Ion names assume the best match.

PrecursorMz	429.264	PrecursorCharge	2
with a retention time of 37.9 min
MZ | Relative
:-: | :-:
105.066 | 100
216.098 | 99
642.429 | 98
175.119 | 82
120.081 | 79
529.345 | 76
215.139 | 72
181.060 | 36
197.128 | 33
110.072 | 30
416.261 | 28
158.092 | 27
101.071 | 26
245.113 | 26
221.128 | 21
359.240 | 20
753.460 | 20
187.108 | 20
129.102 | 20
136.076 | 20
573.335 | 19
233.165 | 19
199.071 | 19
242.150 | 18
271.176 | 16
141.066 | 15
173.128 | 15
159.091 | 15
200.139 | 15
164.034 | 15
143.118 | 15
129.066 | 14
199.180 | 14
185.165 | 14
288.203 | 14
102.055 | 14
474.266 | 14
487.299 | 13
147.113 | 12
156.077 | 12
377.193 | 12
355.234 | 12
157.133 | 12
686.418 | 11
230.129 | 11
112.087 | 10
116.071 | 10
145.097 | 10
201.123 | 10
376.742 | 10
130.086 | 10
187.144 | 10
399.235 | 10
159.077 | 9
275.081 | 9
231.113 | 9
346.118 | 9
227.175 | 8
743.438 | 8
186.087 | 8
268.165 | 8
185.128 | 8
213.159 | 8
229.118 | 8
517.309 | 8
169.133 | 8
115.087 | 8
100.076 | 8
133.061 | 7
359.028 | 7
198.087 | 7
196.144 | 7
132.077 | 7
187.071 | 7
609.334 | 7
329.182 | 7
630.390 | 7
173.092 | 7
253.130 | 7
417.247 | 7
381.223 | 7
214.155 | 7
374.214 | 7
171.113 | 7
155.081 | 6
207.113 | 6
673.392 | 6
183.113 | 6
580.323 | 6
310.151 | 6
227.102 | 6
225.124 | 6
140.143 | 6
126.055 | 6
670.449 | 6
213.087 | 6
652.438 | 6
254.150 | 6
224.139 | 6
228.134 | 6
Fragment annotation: [(175.12, "y1"), (288.20, "y2"), (416.26, "y3"), (529.35, "y4"), (642.43, "y5"), (216.10, "b2"), (329.18, "b3"), (158.09, "y1-NH3"), (271.18, "y2-NH3"), (399.24, "y3-NH3"), (753.46, "y6-NH3"), (198.09, "b2-H2O"), (199.07, "b2-NH3"), (355.23, "int. QIL"), (101.07, "imm Q"), (112.09, "imm R-NH3")]
Candidate: SQILQLR [98%]
Modified residues: none
Share of listed intensity explained: 32%
Bonds covered: 5 of 6
Observed mass: 856.513 Da
Residues the ladder does not order: S1-Q2

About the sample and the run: The biological source of the sample is Synechococcus elongatus PCC 7942 = FACHB-805. The sample: strain: PCC 7942; material: isolated thylakoid membranes; genotype: wild type; medium: BG11; treatment: growth light (40 µmol photons m-2 s-1); time: 14 days. enzyme=trypsin. The instrument in this experiment was Q Exactive.